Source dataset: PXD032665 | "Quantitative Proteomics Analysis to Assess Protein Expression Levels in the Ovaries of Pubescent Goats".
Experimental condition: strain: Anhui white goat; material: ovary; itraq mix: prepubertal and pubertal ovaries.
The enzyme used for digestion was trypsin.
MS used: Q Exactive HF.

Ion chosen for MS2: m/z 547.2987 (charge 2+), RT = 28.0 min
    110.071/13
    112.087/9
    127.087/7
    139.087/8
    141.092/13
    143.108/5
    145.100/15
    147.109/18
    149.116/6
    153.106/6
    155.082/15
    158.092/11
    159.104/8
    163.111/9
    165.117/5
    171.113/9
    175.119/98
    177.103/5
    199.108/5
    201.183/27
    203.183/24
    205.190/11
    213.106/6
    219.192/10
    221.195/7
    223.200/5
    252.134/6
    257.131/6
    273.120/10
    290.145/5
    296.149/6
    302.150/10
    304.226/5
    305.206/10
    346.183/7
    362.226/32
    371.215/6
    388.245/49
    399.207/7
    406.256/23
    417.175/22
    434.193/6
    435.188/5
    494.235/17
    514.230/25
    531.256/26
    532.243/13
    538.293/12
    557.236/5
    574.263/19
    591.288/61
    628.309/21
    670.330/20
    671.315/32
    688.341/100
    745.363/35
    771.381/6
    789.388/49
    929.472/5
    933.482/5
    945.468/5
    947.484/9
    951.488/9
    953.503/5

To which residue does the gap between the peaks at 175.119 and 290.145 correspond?
The gap comes to 115.026. The residue that fits is aspartate (D), residue mass 115.027.

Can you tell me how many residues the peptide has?
It has 7 residues.

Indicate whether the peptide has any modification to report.
Yes, the peptide is modified: an iTRAQ 8-plex tag on the N-terminus.

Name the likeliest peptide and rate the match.
* [iTRAQ8plex]-TPPGFDR, very likely

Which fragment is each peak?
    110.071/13 [none]
    112.087/9 [immonium R-NH3]
    127.087/7 [none]
    139.087/8 [none]
    141.092/13 [none]
    143.108/5 [none]
    145.100/15 [none]
    147.109/18 [none]
    149.116/6 [none]
    153.106/6 [none]
    155.082/15 [none]
    158.092/11 [y1-NH3]
    159.104/8 [none]
    163.111/9 [none]
    165.117/5 [none]
    171.113/9 [none]
    175.119/98 [y1]
    177.103/5 [none]
    199.108/5 [none]
    201.183/27 [none]
    203.183/24 [none]
    205.190/11 [none]
    213.106/6 [none]
    219.192/10 [none]
    221.195/7 [none]
    223.200/5 [none]
    252.134/6 [PPG internal]
    257.131/6 [none]
    273.120/10 [y2-NH3]
    290.145/5 [y2]
    296.149/6 [y5++]
    302.150/10 [PGF internal]
    304.226/5 [none]
    305.206/10 [none]
    346.183/7 [none]
    362.226/32 [none]
    371.215/6 [none]
    388.245/49 [none]
    399.207/7 [none]
    406.256/23 [b1]
    417.175/22 [PGFD internal]
    434.193/6 [none]
    435.188/5 [none]
    494.235/17 [y4]
    514.230/25 [PPGFD internal]
    531.256/26 [none]
    532.243/13 [none]
    538.293/12 [p-H2O++]
    557.236/5 [none]
    574.263/19 [y5-NH3]
    591.288/61 [y5]
    628.309/21 [none]
    670.330/20 [y6-H2O]
    671.315/32 [y6-NH3]
    688.341/100 [y6]
    745.363/35 [none]
    771.381/6 [none]
    789.388/49 [none]
    929.472/5 [none]
    933.482/5 [none]
    945.468/5 [none]
    947.484/9 [none]
    951.488/9 [none]
    953.503/5 [none]

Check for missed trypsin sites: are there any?
None present.